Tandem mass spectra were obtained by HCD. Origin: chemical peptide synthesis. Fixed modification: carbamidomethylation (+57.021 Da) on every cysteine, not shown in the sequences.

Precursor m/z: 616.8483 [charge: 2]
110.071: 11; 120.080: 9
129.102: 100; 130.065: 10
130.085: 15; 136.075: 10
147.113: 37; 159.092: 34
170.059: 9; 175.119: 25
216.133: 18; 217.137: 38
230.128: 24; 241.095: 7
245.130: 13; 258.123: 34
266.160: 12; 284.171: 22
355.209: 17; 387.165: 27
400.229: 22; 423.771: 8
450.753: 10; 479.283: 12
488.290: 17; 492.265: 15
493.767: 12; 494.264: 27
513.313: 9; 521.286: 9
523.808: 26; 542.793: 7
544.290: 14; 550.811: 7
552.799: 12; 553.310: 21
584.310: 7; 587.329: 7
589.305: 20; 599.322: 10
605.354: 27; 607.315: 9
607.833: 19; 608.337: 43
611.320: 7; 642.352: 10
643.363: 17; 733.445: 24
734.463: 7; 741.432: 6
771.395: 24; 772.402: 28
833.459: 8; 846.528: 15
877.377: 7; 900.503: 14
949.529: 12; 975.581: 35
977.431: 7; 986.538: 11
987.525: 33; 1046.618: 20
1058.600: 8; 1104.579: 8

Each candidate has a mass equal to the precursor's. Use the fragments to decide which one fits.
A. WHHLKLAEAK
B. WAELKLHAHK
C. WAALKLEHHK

B
Count the b and y ions that match: 4 for A, 16 for B and 8 for C.

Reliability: 0.99
What each peak is: {"immonium H": 110.071, "y1-H2O": 129.102, "y1-NH3": 130.085, "y1": 147.113, "immonium W": 159.092, "a2": 230.128, "b2": 258.123, "y2-H2O": 266.160, "y2": 284.171, "y3": 355.209, "b3": 387.165, "y7²⁺": 423.771, "y8-H2O²⁺": 479.283, "y8²⁺": 488.290, "y4": 492.265, "y9²⁺": 523.808, "y5": 605.354, "p-H2O²⁺": 607.833, "p-NH3²⁺": 608.337, "b5-NH3": 611.320, "y6": 733.445, "b6": 741.432, "y7": 846.528, "b8": 949.529, "y8": 975.581, "y9": 1046.618}